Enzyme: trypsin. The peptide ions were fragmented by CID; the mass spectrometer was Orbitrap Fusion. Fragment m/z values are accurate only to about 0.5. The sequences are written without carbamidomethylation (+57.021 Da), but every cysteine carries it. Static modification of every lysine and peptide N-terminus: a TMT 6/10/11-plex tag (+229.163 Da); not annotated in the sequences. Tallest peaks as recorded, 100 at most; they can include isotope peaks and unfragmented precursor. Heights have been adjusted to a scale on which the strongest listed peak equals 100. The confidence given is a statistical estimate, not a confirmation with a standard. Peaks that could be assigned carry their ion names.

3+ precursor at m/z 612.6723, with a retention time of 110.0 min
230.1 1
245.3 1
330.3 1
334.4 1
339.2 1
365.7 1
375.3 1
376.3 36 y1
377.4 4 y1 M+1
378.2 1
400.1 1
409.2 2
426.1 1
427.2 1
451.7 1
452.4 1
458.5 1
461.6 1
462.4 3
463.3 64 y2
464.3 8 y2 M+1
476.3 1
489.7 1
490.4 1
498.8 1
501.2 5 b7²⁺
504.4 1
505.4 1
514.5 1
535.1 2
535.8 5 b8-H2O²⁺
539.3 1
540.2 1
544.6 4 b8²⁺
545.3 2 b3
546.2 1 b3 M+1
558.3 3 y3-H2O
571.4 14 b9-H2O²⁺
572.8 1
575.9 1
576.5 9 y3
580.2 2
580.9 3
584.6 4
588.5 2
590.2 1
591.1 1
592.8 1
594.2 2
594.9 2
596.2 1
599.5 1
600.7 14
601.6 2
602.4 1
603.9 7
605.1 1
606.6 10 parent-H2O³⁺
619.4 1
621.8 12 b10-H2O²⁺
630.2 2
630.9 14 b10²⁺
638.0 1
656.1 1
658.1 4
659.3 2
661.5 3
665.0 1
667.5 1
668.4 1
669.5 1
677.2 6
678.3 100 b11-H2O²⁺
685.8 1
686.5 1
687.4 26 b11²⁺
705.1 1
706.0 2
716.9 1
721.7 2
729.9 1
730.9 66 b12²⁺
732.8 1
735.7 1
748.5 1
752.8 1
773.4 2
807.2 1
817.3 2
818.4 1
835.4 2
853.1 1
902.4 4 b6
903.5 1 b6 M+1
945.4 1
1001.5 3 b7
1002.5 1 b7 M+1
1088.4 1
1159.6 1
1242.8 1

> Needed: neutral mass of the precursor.
1834.995 Da, found by subtracting 1.00728 from the m/z and multiplying the difference by 3.

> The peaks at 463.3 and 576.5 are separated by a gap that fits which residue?
A residue mass of 113.1, that of leucine or isoleucine (L/I), matches the observed gap of 113.2.

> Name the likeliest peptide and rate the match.
DAELDEVSATLSK
Assignment confidence: very high, 99%

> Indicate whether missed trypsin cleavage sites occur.
No.

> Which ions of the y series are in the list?
y1, y2 and y3.

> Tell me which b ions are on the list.
b3, b6, b7, b8, b10, b11 and b12.

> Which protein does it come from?
Vacuolar-sorting protein 54 (PAPYR_1858, A0ABQ8URH0), residues 1239 to 1251.